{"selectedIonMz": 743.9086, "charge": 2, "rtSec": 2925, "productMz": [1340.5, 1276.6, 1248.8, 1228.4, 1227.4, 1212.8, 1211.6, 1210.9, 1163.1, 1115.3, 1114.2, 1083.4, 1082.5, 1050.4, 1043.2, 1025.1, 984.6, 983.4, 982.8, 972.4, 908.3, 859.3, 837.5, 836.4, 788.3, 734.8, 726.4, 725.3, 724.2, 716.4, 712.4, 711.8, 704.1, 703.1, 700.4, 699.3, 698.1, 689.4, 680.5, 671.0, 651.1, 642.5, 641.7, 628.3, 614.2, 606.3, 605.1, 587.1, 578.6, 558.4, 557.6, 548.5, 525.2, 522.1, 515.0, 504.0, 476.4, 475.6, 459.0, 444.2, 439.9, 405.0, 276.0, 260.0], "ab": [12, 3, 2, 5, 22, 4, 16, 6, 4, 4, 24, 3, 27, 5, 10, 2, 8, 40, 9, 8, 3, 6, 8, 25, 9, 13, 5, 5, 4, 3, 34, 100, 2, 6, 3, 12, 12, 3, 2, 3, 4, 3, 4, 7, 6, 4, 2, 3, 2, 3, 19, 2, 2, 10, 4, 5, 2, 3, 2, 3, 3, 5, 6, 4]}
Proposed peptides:
#1 M(+15.99)GAEVFHALAAILK [0.99]
Modifications: oxidation on M1 | Chemical formula: C68H111N17O18S | Calculated mass: 1485.8014 Da | Precursor mass error: +0.9 ppm | Explained intensity: 57% | Bond coverage: 12 of 13 | Taxon: Trichococcus patagoniensis | Observed mass: 1485.803 Da | Order not fixed by the main ion series: M1-G2
Explained peaks:
mz,ion
260.0,y2
276.0,b3
405.0,b4
444.2,y4
504.0,b5
515.0,y5
522.1,b10²⁺
557.6,b11²⁺
606.3,y11²⁺
628.3,y6
641.7,y12²⁺
651.1,b6
699.3,y7
700.4,y7 isotope
734.8,precursor-H2O²⁺
788.3,b7
836.4,y8
837.5,y8 isotope
859.3,b8
972.4,b9
983.4,y9
984.6,y9 isotope
1043.2,b10
1082.5,y10
1083.4,y10 isotope
1114.2,b11
1115.3,b11 isotope
1211.6,y11
1212.8,y11 isotope
1227.4,b12
1228.4,b12 isotope
1340.5,b13

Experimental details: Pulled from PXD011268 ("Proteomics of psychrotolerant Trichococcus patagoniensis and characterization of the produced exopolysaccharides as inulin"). Origin (species): Trichococcus patagoniensis. Sample conditions: strain: DSM 18806T; material: cells; treatment: growth at 0 °C; extract: French press lysate, in-gel tryptic digest; fraction: gel slice b. For digestion, trypsin was used. Which instrument and fragmentation? LTQ Orbitrap and CID. Low-resolution MS/MS; allow 0.5 m/z on fragment masses.